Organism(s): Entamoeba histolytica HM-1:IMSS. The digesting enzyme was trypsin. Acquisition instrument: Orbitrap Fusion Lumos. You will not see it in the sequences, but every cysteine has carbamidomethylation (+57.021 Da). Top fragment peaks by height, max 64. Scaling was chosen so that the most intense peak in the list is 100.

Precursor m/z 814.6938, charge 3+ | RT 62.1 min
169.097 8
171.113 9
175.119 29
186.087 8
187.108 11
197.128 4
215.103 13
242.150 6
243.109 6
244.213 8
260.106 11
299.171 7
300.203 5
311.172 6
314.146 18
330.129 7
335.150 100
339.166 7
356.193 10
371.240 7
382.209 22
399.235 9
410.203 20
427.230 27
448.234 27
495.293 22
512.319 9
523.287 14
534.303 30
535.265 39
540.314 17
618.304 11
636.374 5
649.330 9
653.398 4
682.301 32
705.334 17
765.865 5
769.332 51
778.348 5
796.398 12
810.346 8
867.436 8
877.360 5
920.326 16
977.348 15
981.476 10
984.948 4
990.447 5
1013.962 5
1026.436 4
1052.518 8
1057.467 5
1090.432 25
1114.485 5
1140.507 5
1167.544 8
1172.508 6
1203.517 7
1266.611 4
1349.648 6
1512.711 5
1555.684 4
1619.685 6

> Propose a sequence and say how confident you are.
VDDSGPASHYM(ox)VDANAFDYPVR
Conf.: firm

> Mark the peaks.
[(175.119, "y1"), (187.108, "a2"), (215.103, "b2"), (330.129, "b3"), (371.240, "y3"), (534.303, "y4"), (649.330, "y5"), (796.398, "y6"), (867.436, "y7"), (981.476, "y8"), (984.948, "y17++"), (1052.518, "y9"), (1114.485, "y20++"), (1167.544, "y10"), (1266.611, "y11"), (1349.648, "y12-CH4SO"), (1512.711, "y13-CH4SO")]